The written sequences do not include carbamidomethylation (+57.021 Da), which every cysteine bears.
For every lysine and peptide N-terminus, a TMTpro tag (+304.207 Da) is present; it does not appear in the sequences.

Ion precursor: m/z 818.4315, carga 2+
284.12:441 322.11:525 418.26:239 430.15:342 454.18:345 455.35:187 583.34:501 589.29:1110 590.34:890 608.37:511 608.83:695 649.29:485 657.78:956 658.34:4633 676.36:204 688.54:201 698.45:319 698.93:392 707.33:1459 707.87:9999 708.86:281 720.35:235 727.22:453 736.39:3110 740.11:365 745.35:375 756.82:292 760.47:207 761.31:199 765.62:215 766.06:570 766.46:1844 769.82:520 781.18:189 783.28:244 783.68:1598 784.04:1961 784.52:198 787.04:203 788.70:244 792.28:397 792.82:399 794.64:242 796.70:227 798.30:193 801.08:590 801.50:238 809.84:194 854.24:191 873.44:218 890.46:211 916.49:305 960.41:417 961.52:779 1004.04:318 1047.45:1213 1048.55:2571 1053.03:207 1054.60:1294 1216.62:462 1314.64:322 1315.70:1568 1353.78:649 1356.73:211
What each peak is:
ion	m/z
y3 +VGF	322.11
y6 +PAV	589.29
y7 +S	676.36
b1 +L	418.26
b7	960.41
b8 +S	1047.45
b11 +PAV	1314.64
y7-H2O	658.34
Possible identities:
1. LGPDSDASPAVVGF (70%)
Precursor neutral mass: 1634.848 Da

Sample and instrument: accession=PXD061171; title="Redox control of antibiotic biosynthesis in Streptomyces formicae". organism=Streptomyces formicae. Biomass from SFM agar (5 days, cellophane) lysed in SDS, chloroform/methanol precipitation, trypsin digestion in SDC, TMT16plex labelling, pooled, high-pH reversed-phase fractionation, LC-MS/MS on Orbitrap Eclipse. The sample: material: whole-cell biomass; medium: SFM agar; time: 5 days growth. Protease: trypsin. The measurements used Orbitrap Eclipse as the mass spectrometer and CID for fragmentation. Fragment tolerance: 0.5 m/z.